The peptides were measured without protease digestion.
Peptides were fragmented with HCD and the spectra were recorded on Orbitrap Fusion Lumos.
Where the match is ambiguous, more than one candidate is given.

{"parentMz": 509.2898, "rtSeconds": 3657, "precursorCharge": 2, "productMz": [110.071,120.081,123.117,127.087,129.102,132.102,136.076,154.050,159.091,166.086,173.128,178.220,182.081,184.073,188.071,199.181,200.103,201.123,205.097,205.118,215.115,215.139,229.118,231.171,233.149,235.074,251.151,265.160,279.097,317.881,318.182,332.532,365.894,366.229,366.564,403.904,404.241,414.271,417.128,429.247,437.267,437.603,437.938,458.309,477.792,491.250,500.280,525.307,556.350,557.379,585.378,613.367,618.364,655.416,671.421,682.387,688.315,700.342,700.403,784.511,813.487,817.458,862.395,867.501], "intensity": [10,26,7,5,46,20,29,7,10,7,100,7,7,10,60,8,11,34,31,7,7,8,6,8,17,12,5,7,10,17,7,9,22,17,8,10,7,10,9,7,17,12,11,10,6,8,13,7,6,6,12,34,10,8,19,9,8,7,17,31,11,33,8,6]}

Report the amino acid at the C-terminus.
That is tryptophan (W).

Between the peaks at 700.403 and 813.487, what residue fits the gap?
Peak-to-peak difference 113.084; matches leucine or isoleucine (L/I), residue mass 113.084.

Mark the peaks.
- y1, 205.097
- y2, 318.182
- y5, 618.364
- y7, 817.458
- b2, 201.123
- b7, 700.403
- b8, 813.487
- b7-H2O, 682.387
- a2, 173.128
- p-H2O++, 500.280
- int KTAI, 414.271
- int AQKT, 429.247
- Imm-W, 159.091

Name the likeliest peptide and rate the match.
#1 SIAQKTAIW, probability 95%
#2 SITRELLW, probability 5%

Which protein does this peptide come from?
Anaphase-promoting complex subunit 5 (ANAPC5, Q9UJX4), residues 421 to 429.

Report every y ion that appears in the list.
y1, y2, y5 and y7.

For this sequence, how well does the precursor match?
Compared with the calculated m/z (509.2900), the error amounts to -0.4 ppm.

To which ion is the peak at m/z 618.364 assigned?
The ion y5 accounts for m/z 618.364: the last 5 residues (KTAIW), charge 1+.